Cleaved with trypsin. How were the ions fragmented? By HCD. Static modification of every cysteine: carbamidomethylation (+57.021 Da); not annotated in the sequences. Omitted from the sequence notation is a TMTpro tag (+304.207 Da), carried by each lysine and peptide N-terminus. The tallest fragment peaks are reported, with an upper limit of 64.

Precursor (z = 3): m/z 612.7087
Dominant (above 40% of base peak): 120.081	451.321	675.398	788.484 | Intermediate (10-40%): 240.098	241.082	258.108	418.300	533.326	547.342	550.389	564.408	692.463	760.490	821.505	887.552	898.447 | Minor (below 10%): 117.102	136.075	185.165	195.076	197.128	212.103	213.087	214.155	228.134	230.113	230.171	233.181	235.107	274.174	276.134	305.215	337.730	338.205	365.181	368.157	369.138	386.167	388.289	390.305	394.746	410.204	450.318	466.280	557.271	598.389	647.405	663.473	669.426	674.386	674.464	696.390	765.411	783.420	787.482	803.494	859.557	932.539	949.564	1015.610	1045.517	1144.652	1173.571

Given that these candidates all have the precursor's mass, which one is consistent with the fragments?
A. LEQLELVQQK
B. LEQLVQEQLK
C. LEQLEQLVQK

Chosen: B (LEQLVQEQLK). b and y ions matched: 5 for A, 12 for B and 5 for C.

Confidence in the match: 0.99
Fragment annotation: y1 +K = 451.321, y2 +L = 564.408, y3 +Q = 692.463, y4 +E = 821.505, y5 +Q = 949.564, b1 +L = 418.300, b2 +E = 547.342, b3 +Q = 675.398, b4 +L = 788.484, b5 +V = 887.552, b6 +Q = 1015.610, b7 +E = 1144.652, y4-H2O = 803.494, y5-NH3 = 932.539, y5-H2O++ = 466.280, a1 = 390.305, a3 = 647.405, a4 = 760.490, a5 = 859.557, int. VQ = 228.134, int. EQ-CO = 230.113, int. EQ-H2O = 240.098, int. EQ = 258.108, int. QEQ-H2O = 368.157, int. QEQ = 386.167, tag ion = 305.215